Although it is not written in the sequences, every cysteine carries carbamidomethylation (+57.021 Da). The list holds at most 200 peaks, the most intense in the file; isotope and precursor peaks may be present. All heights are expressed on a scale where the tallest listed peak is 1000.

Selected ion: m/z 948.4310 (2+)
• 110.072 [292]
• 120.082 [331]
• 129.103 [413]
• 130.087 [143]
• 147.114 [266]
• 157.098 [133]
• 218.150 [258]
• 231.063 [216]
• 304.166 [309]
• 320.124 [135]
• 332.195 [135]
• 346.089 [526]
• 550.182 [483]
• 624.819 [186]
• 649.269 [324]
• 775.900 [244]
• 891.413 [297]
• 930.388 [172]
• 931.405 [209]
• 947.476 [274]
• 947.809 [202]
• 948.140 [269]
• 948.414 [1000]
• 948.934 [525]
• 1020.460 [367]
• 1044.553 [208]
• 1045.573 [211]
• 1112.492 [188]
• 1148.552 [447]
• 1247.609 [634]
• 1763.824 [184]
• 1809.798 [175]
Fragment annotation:
y(11)	1247.609
b(3)	346.089
b(5)	550.182
y(10)	1148.552
y(1)-H2O	129.103
y(9)	1020.460
immonium F	120.082
internal FGV	304.166
y(8)	891.413
y(1)	147.114
y(2)	218.150
y(14) 2+	775.900
b(2)	231.063
y(16)-NH3	1763.824
y(1)-NH3	130.087
internal DFG	320.124
y(3)	332.195
internal GV	157.098
Match: DDDFGVVKEEISDDNAK - 0.99
Molecular formula: C79H122N20O34 | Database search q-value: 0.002 | From protein: Segment polarity protein dishevelled homolog DVL-3 (DVL3, Q92997) | Species: Homo sapiens | Precursor neutral mass: 1894.847 Da | Termini: one end was not made by the enzyme

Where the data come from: Sample origin: Homo sapiens. Recorded for this sample: strain: HEK293T; material: cells, anti-FLAG immunoprecipitate (DVL3 gel band); genotype: FLAG-DVL3 overexpression; treatment: TTBK2 co-expression; extract: TiO2 phosphopeptide enrichment. Peptides were produced with trypsin as the protease. The fragmentation method was HCD, and the measurements were made on LTQ Orbitrap Elite.